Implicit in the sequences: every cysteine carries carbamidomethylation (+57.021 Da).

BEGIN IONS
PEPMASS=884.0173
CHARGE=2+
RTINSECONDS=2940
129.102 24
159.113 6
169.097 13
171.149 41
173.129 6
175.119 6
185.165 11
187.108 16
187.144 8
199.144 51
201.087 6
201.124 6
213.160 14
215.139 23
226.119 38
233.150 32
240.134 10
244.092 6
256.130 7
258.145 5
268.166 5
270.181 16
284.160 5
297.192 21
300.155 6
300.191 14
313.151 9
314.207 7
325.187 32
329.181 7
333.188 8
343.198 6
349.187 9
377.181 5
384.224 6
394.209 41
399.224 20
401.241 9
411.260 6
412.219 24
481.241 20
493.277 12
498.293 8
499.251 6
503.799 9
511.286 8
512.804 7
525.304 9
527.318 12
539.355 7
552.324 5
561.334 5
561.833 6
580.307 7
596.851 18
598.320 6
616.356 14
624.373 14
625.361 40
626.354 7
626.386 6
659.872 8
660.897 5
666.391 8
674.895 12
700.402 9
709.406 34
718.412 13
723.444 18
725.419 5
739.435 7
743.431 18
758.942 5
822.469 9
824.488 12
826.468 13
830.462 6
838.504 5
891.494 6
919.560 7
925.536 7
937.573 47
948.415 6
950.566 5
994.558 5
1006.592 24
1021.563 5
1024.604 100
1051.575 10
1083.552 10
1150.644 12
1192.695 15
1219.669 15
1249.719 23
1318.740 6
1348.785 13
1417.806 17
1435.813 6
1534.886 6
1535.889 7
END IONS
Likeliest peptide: VVAEKPVTLSPAGVSVLT - 99%
Explained intensity: 73%; Bonds covered: 15 of 17; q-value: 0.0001
Explained peaks: 159.113 [internal-VS-CO] | 169.097 [internal-PA] | 171.149 [a2+] | 173.129 [internal-VT-CO] | 185.165 [internal-VL-CO] | 187.108 [internal-VS] | 199.144 [b2+] | 201.087 [internal-AE] | 201.124 [internal-VT] | 213.160 [internal-VL] | 215.139 [y2-H2O+] | 226.119 [internal-PAG] | 233.150 [y2+] | 240.134 [internal-EK-H2O] | 256.130 [internal-SPA] | 258.145 [internal-EK] | 270.181 [b3+] | 300.155 [internal-VAE] | 300.191 [internal-SVL] | 313.151 [internal-SPAG] | 314.207 [y3-H2O+] | 325.187 [internal-PAGV] | 329.181 [internal-AEK] | 343.198 [internal-GVSV] | 399.224 [b4+] | 401.241 [y4-H2O+] | 411.260 [internal-PVTL] | 412.219 [internal-PAGVS] | 498.293 [internal-PVTLS] | 503.799 [b10-H2O++] | 511.286 [internal-PAGVSV] | 512.804 [b10++] | 527.318 [b5+] | 552.324 [b11-H2O++] | 561.334 [b11++] | 561.833 [b11++ M+1] | 596.851 [b12++] | 616.356 [b13-H2O++] | 624.373 [b6+] | 625.361 [b13++] | 674.895 [b14++] | 709.406 [b15-H2O++] | 718.412 [b15++] | 723.444 [b7+] | 725.419 [y8-H2O+] | 743.431 [y8+] | 758.942 [b16-H2O++] | 824.488 [b8+] | 830.462 [y9+] | 919.560 [b9-H2O+] | 925.536 [y10-H2O+] | 937.573 [b9+] | 1006.592 [b10-H2O+] | 1024.604 [b10+] | 1192.695 [b12+] | 1249.719 [b13+] | 1348.785 [b14+] | 1417.806 [b15-H2O+] | 1435.813 [b15+] | 1534.886 [b16+] | 1535.889 [b16+ M+1]

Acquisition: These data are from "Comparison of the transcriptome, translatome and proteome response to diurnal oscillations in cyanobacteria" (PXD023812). Organism of origin: Synechocystis sp. PCC 6803 substr. GT-I. Experimental condition: strain: PCC 6803 substrain GT-I; material: cells; medium: BG-11; setting: turbidostat photobioreactor, artificial day-night light regime, 7% CO2. Peptides were generated by digestion with trypsin. The spectra come from Q Exactive HF, and fragmentation was by HCD.